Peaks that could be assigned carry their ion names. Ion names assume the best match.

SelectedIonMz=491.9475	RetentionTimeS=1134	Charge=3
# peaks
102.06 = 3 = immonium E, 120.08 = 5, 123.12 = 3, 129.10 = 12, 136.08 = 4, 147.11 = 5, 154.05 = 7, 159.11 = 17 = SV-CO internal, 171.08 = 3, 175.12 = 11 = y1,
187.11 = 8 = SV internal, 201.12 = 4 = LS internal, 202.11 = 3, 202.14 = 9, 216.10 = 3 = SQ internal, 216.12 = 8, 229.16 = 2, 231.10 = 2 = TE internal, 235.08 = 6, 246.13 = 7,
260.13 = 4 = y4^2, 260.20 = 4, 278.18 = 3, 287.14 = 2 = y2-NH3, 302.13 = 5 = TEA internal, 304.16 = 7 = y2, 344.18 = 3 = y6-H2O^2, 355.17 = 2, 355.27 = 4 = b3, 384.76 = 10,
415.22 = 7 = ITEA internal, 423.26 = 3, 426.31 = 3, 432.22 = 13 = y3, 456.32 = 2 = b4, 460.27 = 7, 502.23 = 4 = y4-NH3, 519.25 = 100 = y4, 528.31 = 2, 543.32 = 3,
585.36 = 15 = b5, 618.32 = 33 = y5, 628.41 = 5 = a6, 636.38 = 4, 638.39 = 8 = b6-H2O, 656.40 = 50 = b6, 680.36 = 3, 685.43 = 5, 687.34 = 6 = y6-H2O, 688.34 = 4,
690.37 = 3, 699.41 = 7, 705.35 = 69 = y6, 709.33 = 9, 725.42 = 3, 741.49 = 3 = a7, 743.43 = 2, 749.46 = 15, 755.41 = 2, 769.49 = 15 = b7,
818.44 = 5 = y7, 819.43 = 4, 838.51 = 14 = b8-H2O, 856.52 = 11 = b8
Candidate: KLITEALSVSQER, probability 0.99
Monoisotopic mass: 1472.8199 Da
Error: +0.6 ppm
Matched intensity: 72%
Bond coverage: 10 of 12
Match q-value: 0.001
Precursor neutral mass: 1472.821 Da

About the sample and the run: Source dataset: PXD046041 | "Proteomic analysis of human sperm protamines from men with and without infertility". Sample from Homo sapiens. Digestion protease: trypsin. Measurements were performed with Orbitrap Fusion Lumos as the instrument.